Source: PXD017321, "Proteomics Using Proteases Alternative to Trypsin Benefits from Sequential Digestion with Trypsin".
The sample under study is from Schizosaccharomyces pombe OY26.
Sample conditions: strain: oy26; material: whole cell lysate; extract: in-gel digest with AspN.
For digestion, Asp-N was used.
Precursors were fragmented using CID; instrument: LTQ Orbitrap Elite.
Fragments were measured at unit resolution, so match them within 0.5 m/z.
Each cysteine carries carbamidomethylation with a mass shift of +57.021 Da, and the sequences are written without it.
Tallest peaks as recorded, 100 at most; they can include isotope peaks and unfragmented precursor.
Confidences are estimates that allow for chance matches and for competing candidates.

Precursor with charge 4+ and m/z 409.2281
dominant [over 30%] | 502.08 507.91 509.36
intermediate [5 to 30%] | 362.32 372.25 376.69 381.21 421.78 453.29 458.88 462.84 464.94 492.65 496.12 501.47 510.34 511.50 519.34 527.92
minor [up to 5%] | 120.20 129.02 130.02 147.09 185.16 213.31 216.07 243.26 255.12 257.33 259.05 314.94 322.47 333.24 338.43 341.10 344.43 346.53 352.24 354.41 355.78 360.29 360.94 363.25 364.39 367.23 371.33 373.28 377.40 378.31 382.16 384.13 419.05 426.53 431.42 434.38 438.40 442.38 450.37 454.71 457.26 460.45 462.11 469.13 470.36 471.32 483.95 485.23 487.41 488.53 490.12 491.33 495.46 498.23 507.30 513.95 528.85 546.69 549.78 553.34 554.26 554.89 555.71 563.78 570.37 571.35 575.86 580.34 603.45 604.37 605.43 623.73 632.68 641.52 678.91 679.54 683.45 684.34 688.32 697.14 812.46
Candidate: [Acetyl]-AEELKAKGNAAFSKK (prob. 0.99)
Chemical formula: C72H120N20O23
Precursor mass error: -0.1 ppm
Explained intensity: 41%
Source protein: Heat shock protein sti1 homolog (sti1, Q9USI5)
Position in protein: 2-16
Protein's organism: Schizosaccharomyces pombe
Observed mass: 1632.883 Da
Peak annotations: 243.26 -> b2; 362.32 -> y3; 363.25 -> y3 13C; 372.25 -> b3; 373.28 -> b3 13C; 458.88 -> y13-H2O(3+); 464.94 -> y13(3+); 485.23 -> b4; 492.65 -> b9(2+); 507.91 -> y14(3+); 509.36 -> y4; 510.34 -> y4 13C; 527.92 -> b10(2+)